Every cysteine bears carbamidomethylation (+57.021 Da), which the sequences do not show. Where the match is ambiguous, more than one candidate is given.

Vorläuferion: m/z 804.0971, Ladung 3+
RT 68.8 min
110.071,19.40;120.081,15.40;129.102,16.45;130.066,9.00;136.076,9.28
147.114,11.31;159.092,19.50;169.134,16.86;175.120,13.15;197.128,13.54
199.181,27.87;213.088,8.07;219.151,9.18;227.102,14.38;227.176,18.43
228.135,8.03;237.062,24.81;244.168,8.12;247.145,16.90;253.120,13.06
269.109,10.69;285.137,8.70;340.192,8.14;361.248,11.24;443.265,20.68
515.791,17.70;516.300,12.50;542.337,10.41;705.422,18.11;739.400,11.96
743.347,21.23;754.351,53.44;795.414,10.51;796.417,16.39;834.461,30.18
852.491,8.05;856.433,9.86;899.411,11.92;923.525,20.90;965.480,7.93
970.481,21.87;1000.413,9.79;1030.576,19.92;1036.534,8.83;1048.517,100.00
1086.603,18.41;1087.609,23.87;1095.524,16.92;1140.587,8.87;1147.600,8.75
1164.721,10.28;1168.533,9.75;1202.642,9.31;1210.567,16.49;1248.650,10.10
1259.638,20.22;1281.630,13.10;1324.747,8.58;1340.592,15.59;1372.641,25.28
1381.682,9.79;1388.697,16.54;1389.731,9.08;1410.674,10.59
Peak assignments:
- y1, 147.114
- y3, 361.248
- y7, 705.422
- y8, 834.461
- y10, 1030.576
- y10++, 515.791
- y11, 1087.609
- y12, 1202.642
- y13, 1259.638
- y14, 1388.697
- b2, 227.176
- b8, 739.400
- b9, 852.491
- b10, 923.525
- y1-H2O, 129.102
- y24-NH3++, 1140.587
- a2, 199.181
Candidate peptides:
- IITGGAPELAVEGN[Deamidated]GPVESSAVLTK: 98%
Modified residues: deamidation on N14
Mass error: +2.3 ppm
Explained intensity: 28%
Precursor neutral mass: 2409.269 Da
Order not fixed by the main ion series: T3-E8, P16-V17, S19-V22, L23-T24

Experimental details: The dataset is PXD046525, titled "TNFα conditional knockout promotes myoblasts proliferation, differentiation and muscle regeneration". Source organism: Mus musculus. Sample details: material: primary myoblasts; genotype: floxed control (Tnf flox); time: 2 days differentiation; extract: nuclear protein fraction. The protease used was trypsin. Fragmentation was carried out by HCD, with Orbitrap Exploris 480 as the instrument.